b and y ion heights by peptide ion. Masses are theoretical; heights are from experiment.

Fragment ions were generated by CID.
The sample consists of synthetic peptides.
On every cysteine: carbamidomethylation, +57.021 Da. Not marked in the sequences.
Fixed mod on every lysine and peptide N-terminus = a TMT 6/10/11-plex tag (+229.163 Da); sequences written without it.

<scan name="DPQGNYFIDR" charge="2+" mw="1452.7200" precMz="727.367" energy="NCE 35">
<mz>290.146 345.197 550.298 555.272 570.308 627.330 713.362 741.373 827.405 884.426 904.436 1012.485 1051.505 1109.537 1164.589 1279.616</mz>
<intensity>1 50 2 2 5 2 3 6 2 6 8 2 9 100 5 35</intensity>
<ann>"y2" "b1" "y4" "y9 2+" "b3" "b4" "y5" "b5" "y6" "y7" "b6" "y8" "b7" "y9" "b8" "b9"</ann>
</scan>

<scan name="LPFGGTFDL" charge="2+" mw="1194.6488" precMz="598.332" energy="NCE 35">
<mz>247.129 343.254 394.197 440.307 495.245 552.266 587.375 609.288 644.397 701.418 802.466 853.409 949.534 1064.561</mz>
<intensity>28 100 25 3 8 21 60 32 11 17 64 88 74 44</intensity>
<ann>"y2" "b1" "y3" "b2" "y4" "y5" "b3" "y6" "b4" "b5" "b6" "y8" "b7" "b8"</ann>
</scan>

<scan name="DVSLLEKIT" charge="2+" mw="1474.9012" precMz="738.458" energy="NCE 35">
<mz>345.197 444.266 531.298 590.407 622.387 644.382 678.929 719.450 757.466 832.534 886.508 945.618 1032.650 1131.719</mz>
<intensity>18 9 10 16 71 13 100 11 12 13 18 7 17 10</intensity>
<ann>"b1" "b2" "b3" "y3" "b7 2+" "b4" "b8 2+" "y4" "b5" "y5" "b6" "y6" "y7" "y8"</ann>
</scan>

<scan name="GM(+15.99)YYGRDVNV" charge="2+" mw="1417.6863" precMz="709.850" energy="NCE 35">
<mz>232.129 287.192 434.227 487.242 544.755 594.289 597.290 602.326 651.311 659.347 760.354 817.375 822.410 985.474 1132.509 1187.572</mz>
<intensity>2 4 8 12 100 23 10 12 56 23 15 6 10 12 4 4</intensity>
<ann>"y2" "b1" "b2" "b6 2+" "b7 2+" "b8 2+" "b3" "y5" "b9 2+" "y6" "b4" "b5" "y7" "y8" "y9" "b8"</ann>
</scan>

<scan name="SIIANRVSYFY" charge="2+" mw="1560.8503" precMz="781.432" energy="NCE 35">
<mz>317.202 329.150 430.286 442.779 474.732 492.213 510.251 535.830 543.370 614.407 617.361 690.896 728.450 834.414 884.552 948.457 983.620 1019.495 1070.652 1132.579 1233.715 1245.663 1380.784</mz>
<intensity>20 9 27 18 1 6 2 16 31 19 47 100 13 5 4 11 3 32 6 34 10 20 1</intensity>
<ann>"b1" "y2" "b2" "b6 2+" "y7 2+" "y3" "y8 2+" "b8 2+" "b3" "b4" "b9 2+" "b10 2+" "b5" "y6" "b6" "y7" "b7" "y8" "b8" "y9" "b9" "y10" "b10"</ann>
</scan>

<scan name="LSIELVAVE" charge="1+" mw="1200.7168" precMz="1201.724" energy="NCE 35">
<mz>430.286 543.370 672.413 785.497 884.565 955.603 1054.671</mz>
<intensity>3 4 22 43 86 96 100</intensity>
<ann>"b2" "b3" "b4" "b5" "b6" "b7" "b8"</ann>
</scan>